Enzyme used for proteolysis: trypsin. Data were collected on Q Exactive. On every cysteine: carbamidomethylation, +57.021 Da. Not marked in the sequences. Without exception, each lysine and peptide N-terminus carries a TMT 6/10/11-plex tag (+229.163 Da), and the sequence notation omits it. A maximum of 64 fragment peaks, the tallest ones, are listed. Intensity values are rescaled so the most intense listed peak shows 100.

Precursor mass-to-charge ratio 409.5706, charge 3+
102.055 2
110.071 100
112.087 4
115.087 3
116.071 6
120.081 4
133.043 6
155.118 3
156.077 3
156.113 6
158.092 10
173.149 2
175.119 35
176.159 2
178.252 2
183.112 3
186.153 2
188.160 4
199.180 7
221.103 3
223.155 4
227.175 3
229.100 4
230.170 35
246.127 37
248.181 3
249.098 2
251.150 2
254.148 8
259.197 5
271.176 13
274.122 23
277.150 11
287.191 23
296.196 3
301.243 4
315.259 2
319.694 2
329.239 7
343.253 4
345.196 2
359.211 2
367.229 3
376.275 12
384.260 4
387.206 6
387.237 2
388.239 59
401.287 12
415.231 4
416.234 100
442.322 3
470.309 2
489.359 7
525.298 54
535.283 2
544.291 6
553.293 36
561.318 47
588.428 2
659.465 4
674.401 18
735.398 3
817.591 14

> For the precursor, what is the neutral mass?
1225.690 Da, where the mass equals 3 times (m/z − 1.00728).

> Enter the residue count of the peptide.
8 residues long.

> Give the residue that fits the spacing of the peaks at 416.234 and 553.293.
Delta = 137.059; match: histidine (H) (residue mass 137.059).

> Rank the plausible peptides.
GEHICLIR (90%)

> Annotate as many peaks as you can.
102.055 [imm(E)], 110.071 [imm(H)], 112.087 [imm(R-NH3)], 133.043 [imm(C(cam))], 158.092 [y1-NH3], 175.119 [y1], 199.180 [int. LI-CO], 223.155 [int. HI-CO], 227.175 [int. LI], 230.170 [cleaved tag], 246.127 [int. IC-CO], 251.150 [int. HI], 259.197 [a1], 271.176 [y2-NH3], 274.122 [int. IC], 277.150 [b3^2+], 287.191 [b1], 384.260 [y3-NH3], 387.206 [int. ICL], 388.239 [a2], 401.287 [y3], 416.234 [b2], 525.298 [a3], 535.283 [b3-H2O], 544.291 [y4-NH3], 553.293 [b3], 561.318 [y4], 674.401 [y5]

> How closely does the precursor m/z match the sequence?
The calculated m/z comes out at 409.5674, for an error of +7.8 ppm.

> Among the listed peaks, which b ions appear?
b1, b2 and b3.